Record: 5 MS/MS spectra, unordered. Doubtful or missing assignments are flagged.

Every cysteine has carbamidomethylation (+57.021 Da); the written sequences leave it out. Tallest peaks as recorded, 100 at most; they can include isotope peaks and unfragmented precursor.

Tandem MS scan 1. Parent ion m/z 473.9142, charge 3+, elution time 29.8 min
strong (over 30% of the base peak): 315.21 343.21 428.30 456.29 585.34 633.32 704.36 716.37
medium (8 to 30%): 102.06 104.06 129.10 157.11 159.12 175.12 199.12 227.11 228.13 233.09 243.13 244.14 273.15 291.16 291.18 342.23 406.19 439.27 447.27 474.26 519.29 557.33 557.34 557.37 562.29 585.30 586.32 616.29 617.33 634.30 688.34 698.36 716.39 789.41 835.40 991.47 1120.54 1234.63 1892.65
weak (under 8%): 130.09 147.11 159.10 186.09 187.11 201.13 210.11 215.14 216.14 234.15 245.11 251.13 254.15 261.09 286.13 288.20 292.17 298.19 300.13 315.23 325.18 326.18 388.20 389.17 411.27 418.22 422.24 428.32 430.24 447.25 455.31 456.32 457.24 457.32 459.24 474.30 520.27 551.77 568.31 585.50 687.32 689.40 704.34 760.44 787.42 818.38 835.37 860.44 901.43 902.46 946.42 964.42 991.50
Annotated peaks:
| m/z | ion |
|---|---|
| 147.11 | y1 +K |
| 234.15 | y2 +S |
| 406.19 | y4 +DG |
| 519.29 | y5 +L |
| 633.32 | y6 +N |
| 704.36 | y7 +A |
| 835.40 | y8 +M |
| 244.14 | b2 +RS |
| 343.21 | b3 +V |
| 456.29 | b4 +I |
| 585.34 | b5 +E |
| 716.37 | b6 +M |
| 787.42 | b7 +A |
| 129.10 | y1-H2O |
| 130.09 | y1-NH3 |
| 389.17 | y4-NH3 |
| 251.13 | y5-H2O++ |
| 616.29 | y6-NH3 |
| 818.38 | y8-NH3 |
| 946.42 | y9-H2O |
| 227.11 | b2-NH3 |
| 326.18 | b3-NH3 |
| 439.27 | b4-NH3 |
| 568.31 | b5-NH3 |
| 698.36 | b6-H2O |
| 315.21 | a3 |
| 428.30 | a4 |
| 557.34 | a5 |
| 159.12 | internal SV-CO |
| 187.11 | internal SV |
| 215.14 | internal IE-CO |
| 243.13 | internal IE |
Best hit: RSVIEMANLDGSK
Estimated confidence: confident, 99%
Competing matches: none close
PTMs: none
Chemical formula: C58H102N18O21S
Theoretical neutral mass: 1418.7188 Da
Intensity explained: 52%
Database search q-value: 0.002

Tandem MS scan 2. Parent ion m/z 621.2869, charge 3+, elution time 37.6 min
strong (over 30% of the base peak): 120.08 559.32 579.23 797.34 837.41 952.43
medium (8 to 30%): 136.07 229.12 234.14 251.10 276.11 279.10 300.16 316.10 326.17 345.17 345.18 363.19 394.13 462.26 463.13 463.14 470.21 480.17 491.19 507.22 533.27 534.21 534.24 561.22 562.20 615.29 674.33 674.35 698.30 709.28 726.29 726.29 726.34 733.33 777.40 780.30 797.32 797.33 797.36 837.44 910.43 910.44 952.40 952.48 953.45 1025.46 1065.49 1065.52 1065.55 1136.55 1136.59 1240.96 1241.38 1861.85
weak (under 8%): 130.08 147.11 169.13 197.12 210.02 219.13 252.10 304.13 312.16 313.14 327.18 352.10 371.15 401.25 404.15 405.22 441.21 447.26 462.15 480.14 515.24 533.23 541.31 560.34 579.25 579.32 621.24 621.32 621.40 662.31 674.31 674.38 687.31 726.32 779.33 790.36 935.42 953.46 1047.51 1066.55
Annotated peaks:
| m/z | ion |
|---|---|
| 147.11 | y1 +K |
| 234.14 | y2 +S |
| 363.19 | y3 +E |
| 462.26 | y4 +V |
| 559.32 | y5 +P |
| 674.33 | y6 +D |
| 837.41 | y7 +Y |
| 952.43 | y8 +D |
| 1065.52 | y9 +L |
| 533.27 | y9++ |
| 1136.55 | y10 +A |
| 276.11 | b2 +QM(ox) |
| 579.23 | b5 +GM(ox)V |
| 726.29 | b6 +F |
| 797.33 | b7 +A |
| 910.43 | b8 +L |
| 1025.46 | b9 +D |
| 130.08 | y1-NH3 |
| 345.18 | y3-H2O |
| 541.31 | y5-H2O |
| 1047.51 | y9-H2O |
| 316.10 | b3-NH3 |
| 462.15 | b4-H2O |
| 463.13 | b4-NH3 |
| 561.22 | b5-H2O |
| 562.20 | b5-NH3 |
| 709.28 | b6-NH3 |
| 733.33 | b7-CH4SO |
| 779.33 | b7-H2O |
| 780.30 | b7-NH3 |
| 698.30 | a6 |
| 615.29 | precursor-H2O+++ |
| 229.12 | internal LD |
| 251.10 | internal DY-CO |
| 279.10 | internal DY |
| 300.16 | internal ALD |
| 304.13 | internal GM(ox)V |
| 312.16 | internal DPV |
| 326.17 | internal PVE |
| 352.10 | internal M(ox)GM(ox) |
| 120.08 | immonium F |
| 136.07 | immonium Y |
Best hit: QM(ox)GM(ox)VFALDYDPVESK
Estimated confidence: confident, 99%
Competing matches: none close
PTMs: oxidation on M2 and oxidation on M4
Chemical formula: C81H124N18O28S2
Theoretical neutral mass: 1860.8274 Da
Intensity explained: 58%
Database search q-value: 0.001

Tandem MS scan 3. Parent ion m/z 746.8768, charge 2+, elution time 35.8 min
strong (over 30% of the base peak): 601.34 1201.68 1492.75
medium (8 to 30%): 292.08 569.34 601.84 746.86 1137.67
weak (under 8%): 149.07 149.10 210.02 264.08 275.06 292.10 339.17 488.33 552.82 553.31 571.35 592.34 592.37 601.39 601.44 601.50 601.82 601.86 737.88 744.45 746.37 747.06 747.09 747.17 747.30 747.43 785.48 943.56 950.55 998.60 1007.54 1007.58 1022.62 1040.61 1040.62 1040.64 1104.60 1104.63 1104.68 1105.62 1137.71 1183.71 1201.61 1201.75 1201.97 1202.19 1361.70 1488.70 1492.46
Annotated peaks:
| m/z | ion |
|---|---|
| 488.33 | y4 |
| 950.55 | y8 |
| 1007.54 | y9 +G |
| 1104.60 | y10 +P |
| 552.82 | y10++ |
| 1201.68 | y11 +P |
| 601.34 | y11++ |
| 1361.70 | y12 +C |
| 292.08 | b2 +MC |
| 571.35 | y5-CH4SO |
| 943.56 | y9-CH4SO |
| 1040.61 | y10-CH4SO |
| 569.34 | y11-CH4SO++ |
| 592.34 | y11-H2O++ |
| 264.08 | a2 |
| 1492.75 | precursor |
Best hit: MCPPGTTLM(ox)LISR
Estimated confidence: fairly confident, 90%
Competing matches: none close
PTMs: oxidation on M9
Chemical formula: C62H109N17O19S3
Theoretical neutral mass: 1491.7248 Da
Intensity explained: 60%
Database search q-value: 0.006

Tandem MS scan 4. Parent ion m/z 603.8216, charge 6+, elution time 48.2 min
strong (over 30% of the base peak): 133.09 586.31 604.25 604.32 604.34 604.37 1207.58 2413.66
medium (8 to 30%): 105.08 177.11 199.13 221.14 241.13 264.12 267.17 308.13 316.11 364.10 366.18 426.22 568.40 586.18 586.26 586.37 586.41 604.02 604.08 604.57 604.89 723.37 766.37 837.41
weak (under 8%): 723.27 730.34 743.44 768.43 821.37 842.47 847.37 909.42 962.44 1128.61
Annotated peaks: none made
Best hit: no peptide assigned

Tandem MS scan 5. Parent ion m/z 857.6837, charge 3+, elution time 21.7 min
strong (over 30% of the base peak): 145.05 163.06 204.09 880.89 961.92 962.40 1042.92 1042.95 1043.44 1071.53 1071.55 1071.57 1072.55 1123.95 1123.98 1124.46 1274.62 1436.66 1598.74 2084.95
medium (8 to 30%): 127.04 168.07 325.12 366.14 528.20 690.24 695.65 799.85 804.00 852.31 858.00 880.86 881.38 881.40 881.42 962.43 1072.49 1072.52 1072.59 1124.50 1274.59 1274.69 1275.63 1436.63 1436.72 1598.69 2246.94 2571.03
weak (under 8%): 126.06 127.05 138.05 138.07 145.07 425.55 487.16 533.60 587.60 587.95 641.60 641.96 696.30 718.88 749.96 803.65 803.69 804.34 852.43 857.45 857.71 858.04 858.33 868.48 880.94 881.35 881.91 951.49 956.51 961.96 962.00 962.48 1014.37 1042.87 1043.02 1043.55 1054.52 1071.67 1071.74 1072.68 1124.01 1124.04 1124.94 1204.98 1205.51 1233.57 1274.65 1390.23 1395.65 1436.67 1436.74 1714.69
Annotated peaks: none made
Best hit: none found

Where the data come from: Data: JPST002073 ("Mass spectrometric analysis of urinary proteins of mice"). The biological material was derived from Mus musculus. Mouse urinary proteins analysed by semiquantitative LC-MS/MS on a TripleTOF 5600. Enzyme: trypsin. These spectra were measured on TripleTOF 5600.